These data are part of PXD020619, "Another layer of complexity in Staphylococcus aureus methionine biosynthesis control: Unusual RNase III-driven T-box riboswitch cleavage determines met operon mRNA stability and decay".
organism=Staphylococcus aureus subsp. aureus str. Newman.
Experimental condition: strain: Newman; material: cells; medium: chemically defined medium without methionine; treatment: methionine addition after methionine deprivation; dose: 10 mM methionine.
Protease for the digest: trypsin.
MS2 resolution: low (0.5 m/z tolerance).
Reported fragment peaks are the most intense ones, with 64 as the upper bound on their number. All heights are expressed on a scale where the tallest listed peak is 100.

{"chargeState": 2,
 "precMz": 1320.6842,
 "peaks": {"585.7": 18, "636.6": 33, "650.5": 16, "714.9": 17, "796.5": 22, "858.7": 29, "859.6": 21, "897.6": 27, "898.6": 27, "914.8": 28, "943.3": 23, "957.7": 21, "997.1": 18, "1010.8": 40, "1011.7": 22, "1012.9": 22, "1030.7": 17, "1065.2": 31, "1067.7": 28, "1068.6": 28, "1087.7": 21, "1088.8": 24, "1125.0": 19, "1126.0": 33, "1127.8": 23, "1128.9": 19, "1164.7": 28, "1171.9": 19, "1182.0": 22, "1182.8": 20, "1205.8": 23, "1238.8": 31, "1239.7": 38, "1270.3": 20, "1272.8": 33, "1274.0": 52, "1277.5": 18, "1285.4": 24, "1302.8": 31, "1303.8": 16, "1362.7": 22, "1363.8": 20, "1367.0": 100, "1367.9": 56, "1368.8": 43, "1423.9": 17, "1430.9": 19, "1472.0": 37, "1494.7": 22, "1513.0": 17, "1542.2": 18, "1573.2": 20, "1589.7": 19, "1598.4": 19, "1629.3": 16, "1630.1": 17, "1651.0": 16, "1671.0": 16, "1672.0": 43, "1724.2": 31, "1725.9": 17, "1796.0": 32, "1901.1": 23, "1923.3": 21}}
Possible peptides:
- AILVDVENDSIETLTETFK[+8.0142]PFDK[+8.0142], probability 70%
Peak annotations: y5 (650.5), y7 (898.6), y18^2 (1065.2), y22^2 (1285.4), y12 (1472.0), b14 (1513.0), y14 (1672.0), b16-NH3 (1725.9), y16 (1901.1)